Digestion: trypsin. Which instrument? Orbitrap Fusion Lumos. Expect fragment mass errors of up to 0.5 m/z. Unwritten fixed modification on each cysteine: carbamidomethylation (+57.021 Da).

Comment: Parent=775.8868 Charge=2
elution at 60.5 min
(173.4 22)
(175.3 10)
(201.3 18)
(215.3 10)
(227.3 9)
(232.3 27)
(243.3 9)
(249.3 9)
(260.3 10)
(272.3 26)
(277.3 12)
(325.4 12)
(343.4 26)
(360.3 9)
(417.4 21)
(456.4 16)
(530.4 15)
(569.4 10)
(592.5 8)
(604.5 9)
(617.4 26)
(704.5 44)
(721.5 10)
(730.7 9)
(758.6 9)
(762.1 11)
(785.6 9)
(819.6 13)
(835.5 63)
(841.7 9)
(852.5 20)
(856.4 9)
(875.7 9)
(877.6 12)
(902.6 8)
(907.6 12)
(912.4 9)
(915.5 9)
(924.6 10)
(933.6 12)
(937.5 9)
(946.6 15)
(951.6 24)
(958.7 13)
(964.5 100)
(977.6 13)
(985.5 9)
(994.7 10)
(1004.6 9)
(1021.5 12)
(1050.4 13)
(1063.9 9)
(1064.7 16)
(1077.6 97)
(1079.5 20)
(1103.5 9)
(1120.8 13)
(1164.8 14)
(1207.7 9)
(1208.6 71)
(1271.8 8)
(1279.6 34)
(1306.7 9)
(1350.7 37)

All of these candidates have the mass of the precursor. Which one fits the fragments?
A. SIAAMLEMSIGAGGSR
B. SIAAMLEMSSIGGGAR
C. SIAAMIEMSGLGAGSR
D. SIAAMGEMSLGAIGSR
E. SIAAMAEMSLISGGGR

B
The number of matched b and y ions is 13 for A, 17 for B, 13 for C, 9 for D and 11 for E.

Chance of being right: 99%
Fragment annotation: y1 +R = 175.3, y4 +GGA = 360.3, y5 +G = 417.4, y6 +I = 530.4, y7 +S = 617.4, y8 +S = 704.5, y9 +M = 835.5, y10 +E = 964.5, y11 +L = 1077.6, y12 +M = 1208.6, y13 +A = 1279.6, y14 +A = 1350.7, b2 +SI = 201.3, b3 +A = 272.3, b4 +A = 343.4, b10 = 1021.5, y10-H2O = 946.6, b4-H2O = 325.4, b5-H2O = 456.4, b6-H2O = 569.4, a2 = 173.4